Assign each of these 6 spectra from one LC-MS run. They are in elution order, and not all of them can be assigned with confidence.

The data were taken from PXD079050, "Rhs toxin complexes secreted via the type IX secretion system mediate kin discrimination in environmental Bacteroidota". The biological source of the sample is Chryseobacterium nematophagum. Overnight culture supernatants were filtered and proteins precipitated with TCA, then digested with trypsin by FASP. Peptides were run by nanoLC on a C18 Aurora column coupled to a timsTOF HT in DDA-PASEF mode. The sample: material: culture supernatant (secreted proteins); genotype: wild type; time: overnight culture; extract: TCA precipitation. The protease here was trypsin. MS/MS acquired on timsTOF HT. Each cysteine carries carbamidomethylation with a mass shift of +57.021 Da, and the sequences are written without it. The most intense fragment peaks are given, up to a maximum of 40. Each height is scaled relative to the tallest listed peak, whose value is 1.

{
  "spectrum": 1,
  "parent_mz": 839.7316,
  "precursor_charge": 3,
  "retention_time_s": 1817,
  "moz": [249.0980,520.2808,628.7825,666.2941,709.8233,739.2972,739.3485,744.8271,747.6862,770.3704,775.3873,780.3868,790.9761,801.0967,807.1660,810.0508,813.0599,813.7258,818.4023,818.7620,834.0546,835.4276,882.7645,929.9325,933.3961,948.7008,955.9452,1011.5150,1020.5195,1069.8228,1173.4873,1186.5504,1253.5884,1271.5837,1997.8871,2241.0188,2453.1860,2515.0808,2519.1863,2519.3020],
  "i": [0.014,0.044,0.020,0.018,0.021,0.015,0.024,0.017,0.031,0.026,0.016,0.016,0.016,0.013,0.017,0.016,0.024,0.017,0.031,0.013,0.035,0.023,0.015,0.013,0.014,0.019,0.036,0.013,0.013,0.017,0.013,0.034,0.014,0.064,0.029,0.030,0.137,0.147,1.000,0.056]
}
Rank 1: YIDKSYIQSFPNQGHTM(+15.99)NASAK selected as M+1 - 0.30; or YIDKSYIQ(+0.98)SFPNQGHTM(+15.99)NASAK - 0.15; or other - 0.55
Fragment ions, assuming the first: [(520.2808, "b4"), (709.8233, "y13²⁺"), (744.8271, "y14-NH3²⁺"), (770.3704, "b6"), (1011.5150, "b8"), (1253.5884, "y12-H2O"), (1271.5837, "y12")]

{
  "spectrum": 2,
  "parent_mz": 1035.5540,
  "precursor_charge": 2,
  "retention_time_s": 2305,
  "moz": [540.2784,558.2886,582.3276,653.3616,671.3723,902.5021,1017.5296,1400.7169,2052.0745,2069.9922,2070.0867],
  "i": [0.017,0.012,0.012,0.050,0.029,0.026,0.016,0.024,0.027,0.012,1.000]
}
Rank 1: TGQLASIPIGDN(+0.98)GRNSIEVK - 0.55; or other - 0.45
Fragment ions: [(540.2784, "b6-H2O"), (558.2886, "b6"), (653.3616, "b7-H2O"), (671.3723, "b7"), (902.5021, "y8"), (1017.5296, "y9"), (2070.0867, "parent")]

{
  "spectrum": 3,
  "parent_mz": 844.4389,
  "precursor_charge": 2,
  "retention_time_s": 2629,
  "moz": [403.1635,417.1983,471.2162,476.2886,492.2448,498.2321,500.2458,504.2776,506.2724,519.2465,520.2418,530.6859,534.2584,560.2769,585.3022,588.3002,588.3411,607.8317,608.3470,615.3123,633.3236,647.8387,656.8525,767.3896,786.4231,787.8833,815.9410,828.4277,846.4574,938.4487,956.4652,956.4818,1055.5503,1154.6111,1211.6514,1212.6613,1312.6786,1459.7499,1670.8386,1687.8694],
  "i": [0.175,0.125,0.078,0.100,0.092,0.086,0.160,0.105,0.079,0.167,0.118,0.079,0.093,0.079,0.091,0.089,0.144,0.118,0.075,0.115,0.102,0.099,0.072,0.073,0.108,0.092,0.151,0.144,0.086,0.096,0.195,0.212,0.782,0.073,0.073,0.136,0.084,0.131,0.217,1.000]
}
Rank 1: LDFTGVVQNTITN(+0.98)HK - 0.80; or other - 0.20
Fragment ions: [(500.2458, "y4"), (534.2584, "b5"), (615.3123, "b6-H2O"), (633.3236, "b6"), (647.8387, "y12-H2O²⁺"), (656.8525, "y12²⁺"), (787.8833, "y14²⁺"), (828.4277, "y7"), (956.4818, "y8"), (1055.5503, "y9"), (1154.6111, "y10"), (1211.6514, "y11"), (1312.6786, "y12"), (1459.7499, "y13"), (1687.8694, "parent")]

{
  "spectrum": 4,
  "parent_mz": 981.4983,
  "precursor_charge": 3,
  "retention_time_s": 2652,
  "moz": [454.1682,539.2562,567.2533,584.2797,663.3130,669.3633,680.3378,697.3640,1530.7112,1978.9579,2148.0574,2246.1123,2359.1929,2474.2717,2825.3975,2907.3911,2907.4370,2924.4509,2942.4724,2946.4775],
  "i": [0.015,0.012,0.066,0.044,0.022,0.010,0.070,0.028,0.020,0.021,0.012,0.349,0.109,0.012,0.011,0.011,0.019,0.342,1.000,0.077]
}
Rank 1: QNNNLIPGIATLYPHKYDIDANNQ(+0.98)SK - 0.20; or QNNNLIPGIATLYPHKYDIDANN(+0.98)QSK - 0.15; or QNNNLIPGIATLYPHKYDIDAN(+0.98)NQSK - 0.15; or other - 0.50
Fragment ions, assuming the first: [(454.1682, "b4-NH3"), (567.2533, "b5-NH3"), (584.2797, "b5"), (680.3378, "b6-NH3"), (697.3640, "b6"), (1530.7112, "y13"), (1978.9579, "y17"), (2246.1123, "y20"), (2359.1929, "y21"), (2942.4724, "parent")]

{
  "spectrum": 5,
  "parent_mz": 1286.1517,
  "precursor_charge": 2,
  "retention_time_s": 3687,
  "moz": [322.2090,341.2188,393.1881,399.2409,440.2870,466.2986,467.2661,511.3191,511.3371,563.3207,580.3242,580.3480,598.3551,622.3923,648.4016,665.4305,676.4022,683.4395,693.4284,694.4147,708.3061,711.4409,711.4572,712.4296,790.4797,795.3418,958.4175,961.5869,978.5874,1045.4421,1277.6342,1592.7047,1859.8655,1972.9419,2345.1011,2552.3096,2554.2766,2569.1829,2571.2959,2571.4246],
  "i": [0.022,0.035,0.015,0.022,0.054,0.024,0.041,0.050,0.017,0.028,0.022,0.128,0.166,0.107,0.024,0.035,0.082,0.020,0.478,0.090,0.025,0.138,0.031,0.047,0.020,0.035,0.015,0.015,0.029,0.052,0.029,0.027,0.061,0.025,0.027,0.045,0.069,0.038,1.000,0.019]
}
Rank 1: IINVASIPGLSFQ(+0.98)LASYSSNNSMR selected as M+1 - 0.90
Intensity explained: 46% | Bond coverage: 11 of 23 | Species: Chryseobacterium nematophagum
Fragment ions: [(341.2188, "b3"), (393.1881, "y3"), (440.2870, "b4"), (511.3191, "b5"), (580.3480, "b6-H2O"), (598.3551, "b6"), (693.4284, "b7-H2O"), (694.4147, "b7-NH3"), (708.3061, "y6"), (711.4409, "b7"), (790.4797, "b8-H2O"), (795.3418, "y7"), (958.4175, "y8"), (961.5869, "b10-NH3"), (978.5874, "b10"), (1045.4421, "y9"), (1592.7047, "y14"), (1859.8655, "y17"), (1972.9419, "y18")]

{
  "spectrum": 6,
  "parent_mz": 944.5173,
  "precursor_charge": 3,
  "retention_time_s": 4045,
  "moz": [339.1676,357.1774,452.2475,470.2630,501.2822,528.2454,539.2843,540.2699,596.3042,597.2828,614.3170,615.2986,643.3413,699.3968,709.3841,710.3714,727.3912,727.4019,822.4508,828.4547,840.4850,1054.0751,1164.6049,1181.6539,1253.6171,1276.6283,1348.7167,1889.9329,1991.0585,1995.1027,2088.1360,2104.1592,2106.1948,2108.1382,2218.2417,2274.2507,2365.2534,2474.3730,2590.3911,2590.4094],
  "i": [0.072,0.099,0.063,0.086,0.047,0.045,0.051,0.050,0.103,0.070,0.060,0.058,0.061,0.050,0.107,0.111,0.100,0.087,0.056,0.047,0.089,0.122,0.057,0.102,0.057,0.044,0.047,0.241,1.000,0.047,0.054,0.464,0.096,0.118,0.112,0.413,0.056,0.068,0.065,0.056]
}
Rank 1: EINLSGIIPGNYIVAIETTTQ(+0.98)TINKK - 0.30; or EINLSGIIPGNYIVAIETTTQTIN(+0.98)KK - 0.25; or other - 0.45
Fragment ions, assuming the first: [(339.1676, "b3-H2O"), (357.1774, "b3"), (452.2475, "b4-H2O"), (470.2630, "b4"), (539.2843, "b5-H2O"), (540.2699, "b5-NH3"), (596.3042, "b6-H2O"), (614.3170, "b6"), (709.3841, "b7-H2O"), (710.3714, "b7-NH3"), (727.4019, "b7"), (840.4850, "b8"), (1164.6049, "y10"), (1181.6539, "y22²⁺"), (2088.1360, "y19-NH3"), (2218.2417, "y20")]